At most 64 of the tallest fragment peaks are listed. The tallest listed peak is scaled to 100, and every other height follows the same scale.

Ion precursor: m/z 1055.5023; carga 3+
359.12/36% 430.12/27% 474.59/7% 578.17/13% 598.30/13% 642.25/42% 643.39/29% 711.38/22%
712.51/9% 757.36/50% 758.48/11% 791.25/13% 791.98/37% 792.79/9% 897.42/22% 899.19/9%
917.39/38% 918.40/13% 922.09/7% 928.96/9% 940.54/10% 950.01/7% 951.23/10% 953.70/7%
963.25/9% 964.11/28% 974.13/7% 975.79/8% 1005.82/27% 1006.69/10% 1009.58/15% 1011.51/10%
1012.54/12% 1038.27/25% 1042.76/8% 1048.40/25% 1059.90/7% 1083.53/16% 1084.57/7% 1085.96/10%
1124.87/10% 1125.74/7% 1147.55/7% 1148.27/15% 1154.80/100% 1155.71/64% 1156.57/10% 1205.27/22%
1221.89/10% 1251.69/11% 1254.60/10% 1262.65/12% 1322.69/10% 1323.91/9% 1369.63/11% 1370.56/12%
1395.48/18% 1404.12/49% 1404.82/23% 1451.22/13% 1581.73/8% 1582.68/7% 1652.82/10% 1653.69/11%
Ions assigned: [(359.12, "y3"), (430.12, "y4"), (598.30, "b4"), (642.25, "y6"), (711.38, "b5"), (712.51, "b5 isotope"), (757.36, "y7"), (758.48, "y7 isotope"), (791.25, "b13 2+"), (897.42, "b6"), (917.39, "y8"), (918.40, "y8 isotope"), (922.09, "y15 2+"), (1005.82, "y17 2+"), (1009.58, "b16 2+"), (1012.54, "b7"), (1048.40, "y9"), (1083.53, "b8"), (1084.57, "b8 isotope"), (1147.55, "y10"), (1251.69, "b10"), (1322.69, "b11"), (1404.12, "b23 2+"), (1581.73, "b13"), (1582.68, "b13 isotope")]
Peptide call: [TMT6plex]-APTVLWDAAPAQMYC[Carbamidomethyl]LVMC[Carbamidomethyl]DPDAPSR [firm]
Modified residues: a TMT 6/10/11-plex tag on the N-terminus, carbamidomethylation on C15 and carbamidomethylation on C19 | Elemental formula: C135[13C]4H215N34[15N]O41S4 | Share of listed intensity explained: 44% | Bonds covered: 16 of 25 | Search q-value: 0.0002 | Source protein: OV-16 antigen (PAPYR_2988, A0ABQ8UNK3) | Observed mass: 3163.485 Da | Residues whose order the peaks leave open: A1-V4, Q12-M13, Y14-L16, P21-D22, P24-R26

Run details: This sample is of Paratrimastix pyriformis origin. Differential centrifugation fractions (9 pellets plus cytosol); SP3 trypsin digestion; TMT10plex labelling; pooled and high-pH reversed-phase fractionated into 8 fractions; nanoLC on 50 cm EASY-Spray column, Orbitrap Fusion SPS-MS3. The sample: material: cells; tmt channels: differential centrifugation subcellular fractions (LOPIT). The protease used was trypsin. MS instrument: Orbitrap Fusion | fragmentation: CID. Fragments were measured at unit resolution, so match them within 0.5 m/z.